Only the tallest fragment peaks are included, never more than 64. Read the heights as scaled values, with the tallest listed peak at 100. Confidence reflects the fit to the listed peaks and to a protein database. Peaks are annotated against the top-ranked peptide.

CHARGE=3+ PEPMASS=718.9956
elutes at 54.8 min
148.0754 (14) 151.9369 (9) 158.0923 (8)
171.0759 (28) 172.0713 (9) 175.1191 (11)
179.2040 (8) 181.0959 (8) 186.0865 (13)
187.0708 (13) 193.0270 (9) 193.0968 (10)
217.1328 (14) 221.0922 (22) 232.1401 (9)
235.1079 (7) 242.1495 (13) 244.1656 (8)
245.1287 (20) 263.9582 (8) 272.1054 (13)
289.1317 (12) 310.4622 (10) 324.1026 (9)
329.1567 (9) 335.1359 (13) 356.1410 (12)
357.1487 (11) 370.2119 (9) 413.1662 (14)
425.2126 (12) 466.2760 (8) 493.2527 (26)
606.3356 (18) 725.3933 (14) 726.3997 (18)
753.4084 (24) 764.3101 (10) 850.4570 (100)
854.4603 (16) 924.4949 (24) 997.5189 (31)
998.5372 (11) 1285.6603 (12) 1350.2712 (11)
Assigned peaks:
| m/z | ion |
|---|---|
| 175.1191 | y1 +R |
| 232.1401 | y2 +G |
| 493.2527 | y4 +FN |
| 606.3356 | y5 +L |
| 753.4084 | y6 +F |
| 850.4570 | y7 +P |
| 997.5189 | y8 +F |
| 1285.6603 | y10 +C(cam)K |
| 221.0922 | b2 +YG |
| 335.1359 | b3 +N |
| 158.0923 | y1-NH3 |
| 329.1567 | y3-NH3 |
| 193.0968 | a2 |
| 172.0713 | int GN |
| 186.0865 | int NA |
| 187.0708 | int AD |
| 217.1328 | int FP-CO |
| 245.1287 | int FP |
| 289.1317 | int C(cam)K |
| 324.1026 | int YC(cam) |
Best candidate: YGNADGEYC(cam)KFPFLFNGR
Probability: 99%
Formula: C99H135N25O28S | Theoretical neutral mass: 2153.9629 Da | Precursor mass error: +1.0 ppm | Matched intensity: 56% | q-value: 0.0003 | Source protein: 72 kDa type IV collagenase (Mmp2, P33436) | Residues: 225-242 | Order not fixed by the main ion series: Y1-G2, A4-Y8, C9-K10, F15-N16

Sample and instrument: The sample was sourced from Rattus rattus. Conditions of this sample: material: limb bone; extract: acid-insoluble guanidine hydrochloride extract. Protease: trypsin. Spectrometer: Q Exactive HF.